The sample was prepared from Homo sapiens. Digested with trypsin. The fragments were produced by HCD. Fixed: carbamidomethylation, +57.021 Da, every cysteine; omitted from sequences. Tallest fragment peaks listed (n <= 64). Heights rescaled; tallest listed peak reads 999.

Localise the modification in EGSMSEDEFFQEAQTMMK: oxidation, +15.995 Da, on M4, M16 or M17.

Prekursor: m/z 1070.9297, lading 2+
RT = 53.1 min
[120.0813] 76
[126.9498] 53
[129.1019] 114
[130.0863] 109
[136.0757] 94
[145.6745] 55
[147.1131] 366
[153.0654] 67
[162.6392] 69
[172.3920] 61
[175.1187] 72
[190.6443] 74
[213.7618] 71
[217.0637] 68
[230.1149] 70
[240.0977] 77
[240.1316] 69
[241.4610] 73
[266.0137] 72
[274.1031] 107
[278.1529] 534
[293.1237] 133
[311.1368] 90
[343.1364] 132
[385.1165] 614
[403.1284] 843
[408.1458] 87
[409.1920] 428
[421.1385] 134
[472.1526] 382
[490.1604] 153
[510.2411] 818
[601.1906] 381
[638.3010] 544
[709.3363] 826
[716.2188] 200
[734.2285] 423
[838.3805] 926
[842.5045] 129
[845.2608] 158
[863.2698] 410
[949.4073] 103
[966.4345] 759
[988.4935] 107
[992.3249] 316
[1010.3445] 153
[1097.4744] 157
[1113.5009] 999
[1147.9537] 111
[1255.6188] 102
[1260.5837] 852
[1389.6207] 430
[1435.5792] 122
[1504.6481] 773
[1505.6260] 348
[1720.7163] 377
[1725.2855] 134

The assignment to M4 agrees with y(7) at 838.3805, y(9) at 1113.5009 and y(10) at 1260.5837, while the assignment to M16 does not. Supporting ion data: y(7) at 838.3805, y(9) at 1113.5009 and y(10) at 1260.5837. Fit: M4, not M17. It is on M4, making the peptide EGSM[Oxidation]SEDEFFQEAQTMMK.

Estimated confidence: almost certain, 99%
Explained peaks:
- y(1), 147.1131
- y(2), 278.1529
- y(3), 409.1920
- y(4), 510.2411
- y(5), 638.3010
- y(6), 709.3363
- y(7), 838.3805
- y(8), 966.4345
- y(9), 1113.5009
- y(10), 1260.5837
- y(11), 1389.6207
- y(12), 1504.6481
- y(14), 1720.7163
- b(3), 274.1031
- b(4), 421.1385
- y(1)-H2O, 129.1019
- y(1)-NH3, 130.0863
- y(8)-NH3, 949.4073
- b(4)-H2O, 403.1284
- b(5)-H2O, 490.1604
- b(7)-H2O, 734.2285
- b(8)-H2O, 863.2698
- b(9)-H2O, 1010.3445
- internal QT, 230.1149
- imm. F, 120.0813